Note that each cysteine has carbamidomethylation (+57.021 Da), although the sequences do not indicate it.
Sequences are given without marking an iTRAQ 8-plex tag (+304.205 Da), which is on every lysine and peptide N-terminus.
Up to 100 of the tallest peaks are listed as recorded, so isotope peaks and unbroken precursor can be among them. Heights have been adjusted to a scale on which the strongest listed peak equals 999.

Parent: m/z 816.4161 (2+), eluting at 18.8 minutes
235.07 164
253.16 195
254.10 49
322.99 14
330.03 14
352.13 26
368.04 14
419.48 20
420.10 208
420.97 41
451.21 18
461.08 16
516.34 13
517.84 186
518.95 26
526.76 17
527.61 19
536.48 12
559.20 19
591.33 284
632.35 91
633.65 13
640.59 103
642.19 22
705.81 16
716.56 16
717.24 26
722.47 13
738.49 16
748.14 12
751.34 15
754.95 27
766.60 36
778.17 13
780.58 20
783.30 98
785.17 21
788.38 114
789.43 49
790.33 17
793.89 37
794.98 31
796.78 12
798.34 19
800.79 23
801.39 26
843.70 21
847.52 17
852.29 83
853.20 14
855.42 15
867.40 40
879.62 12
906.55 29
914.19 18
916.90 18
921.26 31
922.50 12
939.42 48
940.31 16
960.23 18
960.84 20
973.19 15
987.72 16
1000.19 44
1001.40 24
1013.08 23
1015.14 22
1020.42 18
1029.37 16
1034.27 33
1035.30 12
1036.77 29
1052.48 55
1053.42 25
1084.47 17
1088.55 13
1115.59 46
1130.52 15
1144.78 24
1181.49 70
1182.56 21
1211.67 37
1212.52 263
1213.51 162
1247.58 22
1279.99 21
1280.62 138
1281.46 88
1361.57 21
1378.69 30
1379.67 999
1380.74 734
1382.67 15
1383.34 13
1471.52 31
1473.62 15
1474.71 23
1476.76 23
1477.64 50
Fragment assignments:
  253.16 y(2) +PH
  352.13 y(3) +V
  1115.59 y(10)
  1212.52 y(11) +P
  420.10 b(1) +D
  632.35 b(3) +PD
  852.29 b(5) +GY
  939.42 b(6) +S
  1052.48 b(7) +I
  1181.49 b(8) +E
  1280.62 b(9) +V
  1379.67 b(10) +V
  1476.76 b(11) +P
  235.07 y(2)-H2O
  921.26 b(6)-H2O
  1361.57 b(10)-H2O
  420.97 b(1) 13C
  853.20 b(5) 13C
  940.31 b(6) 13C
  1053.42 b(7) 13C
  1182.56 b(8) 13C
  1213.51 y(11) 13C
  1281.46 b(9) 13C
  1380.74 b(10) 13C
Peptide call: DPDGYSIEVVPH
Confidence in the match: very high, 99%
Not ruled out: none
Modified residues: only the fixed ones
Molecular formula: C66[13C]7H110N17[15N]O24
Precursor error: +1.9 ppm
Share of listed intensity explained: 61%
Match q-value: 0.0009
Species: Saccharomyces cerevisiae
Residues the ladder does not order: G4-Y5

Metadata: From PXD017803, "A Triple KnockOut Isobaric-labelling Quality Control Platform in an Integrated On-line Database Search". The origin of the sample is Saccharomyces cerevisiae. The enzyme used for digestion was trypsin. The technique used to fragment the peptides was CID. Expect fragment mass errors of up to 0.5 m/z.